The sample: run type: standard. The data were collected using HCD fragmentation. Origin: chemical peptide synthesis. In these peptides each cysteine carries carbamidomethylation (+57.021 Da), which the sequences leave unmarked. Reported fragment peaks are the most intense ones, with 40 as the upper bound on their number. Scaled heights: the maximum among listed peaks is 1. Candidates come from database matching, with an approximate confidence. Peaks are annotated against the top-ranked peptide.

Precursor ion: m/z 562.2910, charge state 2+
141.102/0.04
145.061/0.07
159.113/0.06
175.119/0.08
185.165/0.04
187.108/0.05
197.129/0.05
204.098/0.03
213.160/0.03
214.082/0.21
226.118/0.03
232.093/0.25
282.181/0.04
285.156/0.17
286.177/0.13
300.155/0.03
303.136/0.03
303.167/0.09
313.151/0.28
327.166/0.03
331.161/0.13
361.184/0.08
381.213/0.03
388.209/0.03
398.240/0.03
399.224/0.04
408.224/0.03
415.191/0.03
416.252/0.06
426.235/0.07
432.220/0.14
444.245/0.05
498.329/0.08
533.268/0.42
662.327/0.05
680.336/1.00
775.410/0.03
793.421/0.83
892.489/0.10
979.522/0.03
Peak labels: 175.119 y1+; 361.184 y3+; 432.220 y4+; 533.268 y5+; 680.336 y6+; 793.421 y7+; 892.489 y8+; 979.522 y9+; 145.061 b2+; 232.093 b3+; 331.161 b4+; 444.245 b5+; 415.191 y4-NH3+; 662.327 y6-H2O+; 775.410 y7-H2O+; 388.209 y7-H2O++; 214.082 b3-H2O+; 313.151 b4-H2O+; 426.235 b5-H2O+; 204.098 a3+; 303.167 a4+; 416.252 a5+; 159.113 SV-CO internal; 185.165 VL-CO internal; 187.108 SV internal; 213.160 VL internal
Likeliest peptide: SGSVLFTAGER
Confidence: secure
Lower-ranked matches: none
Modified residues: none
Elemental formula: C48H78N14O17
Bonds covered: 8 of 10
Measured neutral mass: 1122.567 Da
Residues whose order the peaks leave open: S1-G2, G9-E10